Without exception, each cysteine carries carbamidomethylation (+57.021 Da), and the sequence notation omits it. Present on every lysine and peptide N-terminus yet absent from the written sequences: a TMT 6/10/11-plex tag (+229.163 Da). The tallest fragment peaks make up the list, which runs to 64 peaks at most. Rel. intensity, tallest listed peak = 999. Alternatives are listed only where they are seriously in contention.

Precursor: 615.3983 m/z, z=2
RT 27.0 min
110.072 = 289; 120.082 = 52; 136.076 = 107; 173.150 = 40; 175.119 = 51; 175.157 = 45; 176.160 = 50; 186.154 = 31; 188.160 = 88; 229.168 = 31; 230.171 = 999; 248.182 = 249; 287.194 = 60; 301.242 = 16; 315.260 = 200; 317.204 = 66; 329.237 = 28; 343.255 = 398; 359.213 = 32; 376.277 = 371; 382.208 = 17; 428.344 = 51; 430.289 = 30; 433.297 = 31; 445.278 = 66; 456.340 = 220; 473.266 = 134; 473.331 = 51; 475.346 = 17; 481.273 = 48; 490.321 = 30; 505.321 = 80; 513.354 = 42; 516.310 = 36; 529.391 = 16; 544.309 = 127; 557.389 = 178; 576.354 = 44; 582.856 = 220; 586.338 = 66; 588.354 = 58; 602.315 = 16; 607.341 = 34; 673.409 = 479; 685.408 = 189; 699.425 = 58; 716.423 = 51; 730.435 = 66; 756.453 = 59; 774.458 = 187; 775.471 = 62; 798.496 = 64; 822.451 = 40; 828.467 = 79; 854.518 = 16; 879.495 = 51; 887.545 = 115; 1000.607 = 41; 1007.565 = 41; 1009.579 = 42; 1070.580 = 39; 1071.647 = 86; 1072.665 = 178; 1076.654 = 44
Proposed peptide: LITPAEK, 99%
Theoretical neutral mass: 1228.7797 Da
Precursor mass error: +1.9 ppm
Share of listed intensity explained: 50%
Bond coverage: 6 of 6
Taxon: Homo sapiens
Residues whose order the peaks leave open: none
Peaks accounted for:
* 230.171 = cleaved tag
* 315.260 = a1
* 343.255 = b1
* 376.277 = y1
* 428.344 = a2
* 456.340 = b2
* 505.321 = y2
* 529.391 = a3
* 557.389 = b3
* 576.354 = y3
* 673.409 = y4
* 756.453 = y5-18
* 774.458 = y5
* 854.518 = b6
* 887.545 = y6

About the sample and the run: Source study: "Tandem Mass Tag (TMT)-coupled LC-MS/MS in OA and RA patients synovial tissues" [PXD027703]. Source species: Homo sapiens. The sample: run type: fraction series; material: synovial tissue; mixed groups: rheumatoid arthritis pools and osteoarthritis pools; extract: high pH reversed-phase peptide fraction. The digestion used trypsin. Fragment spectra were generated by HCD and measured on Q Exactive.